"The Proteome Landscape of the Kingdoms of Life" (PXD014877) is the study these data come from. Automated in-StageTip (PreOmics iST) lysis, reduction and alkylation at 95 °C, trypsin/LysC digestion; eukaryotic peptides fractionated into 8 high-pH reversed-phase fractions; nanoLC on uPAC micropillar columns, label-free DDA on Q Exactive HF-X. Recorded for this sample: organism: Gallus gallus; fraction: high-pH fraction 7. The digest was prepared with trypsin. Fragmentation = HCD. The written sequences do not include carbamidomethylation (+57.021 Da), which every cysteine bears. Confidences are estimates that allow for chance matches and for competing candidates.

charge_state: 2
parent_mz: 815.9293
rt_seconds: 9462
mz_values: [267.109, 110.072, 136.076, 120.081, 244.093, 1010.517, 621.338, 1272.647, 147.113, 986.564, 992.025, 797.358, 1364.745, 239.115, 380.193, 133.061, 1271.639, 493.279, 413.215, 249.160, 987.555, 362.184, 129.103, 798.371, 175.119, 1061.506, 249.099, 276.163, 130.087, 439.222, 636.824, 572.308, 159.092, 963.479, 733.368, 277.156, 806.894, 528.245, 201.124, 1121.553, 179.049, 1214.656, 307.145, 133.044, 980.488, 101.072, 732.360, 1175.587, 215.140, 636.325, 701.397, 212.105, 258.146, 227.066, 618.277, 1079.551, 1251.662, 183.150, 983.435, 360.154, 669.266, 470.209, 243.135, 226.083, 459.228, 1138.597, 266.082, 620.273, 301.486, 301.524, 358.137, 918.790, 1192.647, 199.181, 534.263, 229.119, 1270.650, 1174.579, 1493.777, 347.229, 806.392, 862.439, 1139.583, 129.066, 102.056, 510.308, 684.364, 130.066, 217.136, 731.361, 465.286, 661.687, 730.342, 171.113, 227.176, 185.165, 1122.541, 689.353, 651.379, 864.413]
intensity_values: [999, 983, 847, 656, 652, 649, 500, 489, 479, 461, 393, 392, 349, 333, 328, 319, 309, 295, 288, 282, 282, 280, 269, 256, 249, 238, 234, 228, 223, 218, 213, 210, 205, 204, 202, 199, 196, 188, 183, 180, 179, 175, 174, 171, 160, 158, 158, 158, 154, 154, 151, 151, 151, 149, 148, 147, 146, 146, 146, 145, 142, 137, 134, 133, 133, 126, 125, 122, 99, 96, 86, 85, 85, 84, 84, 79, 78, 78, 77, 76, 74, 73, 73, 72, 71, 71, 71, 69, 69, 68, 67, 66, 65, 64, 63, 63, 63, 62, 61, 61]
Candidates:
1) HELLQPFN(deam)VLYEK | 0.98
Mods: deamidation on N8 | Molecular formula: C77H115N17O22 | Calculated monoisotopic mass: 1629.8403 Da | Precursor mass error: +2.3 ppm | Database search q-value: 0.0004 | Neutral mass: 1629.844 Da | Residues whose order the peaks leave open: P6-N8, Y11-E12
Interpreted peaks:
* 267.109 = b2
* 110.072 = imm(H)
* 136.076 = imm(Y)
* 120.081 = imm(F)
* 1010.517 = y8
* 621.338 = b5
* 147.113 = y1
* 1364.745 = y11
* 239.115 = a2
* 380.193 = b3
* 493.279 = b4
* 249.160 = LY-CO internal
* 362.184 = b3-H2O
* 129.103 = y1-H2O
* 249.099 = b2-H2O
* 130.087 = y1-NH3
* 439.222 = y3
* 572.308 = PFN(deam)VL internal
* 277.156 = LY internal
* 1121.553 = y9-NH3
* 980.488 = b8
* 101.072 = imm(Q)
* 215.140 = EL-CO internal
* 258.146 = y2-H2O
* 1079.551 = b9
* 1251.662 = y10
* 360.154 = PFN(deam) internal
* 243.135 = EL internal
* 459.228 = PFN(deam)V internal
* 1138.597 = y9
* 1192.647 = b10
* 199.181 = LL-CO internal
* 1493.777 = y12
* 102.056 = imm(E)
* 465.286 = a4
* 227.176 = LL internal
* 651.379 = y5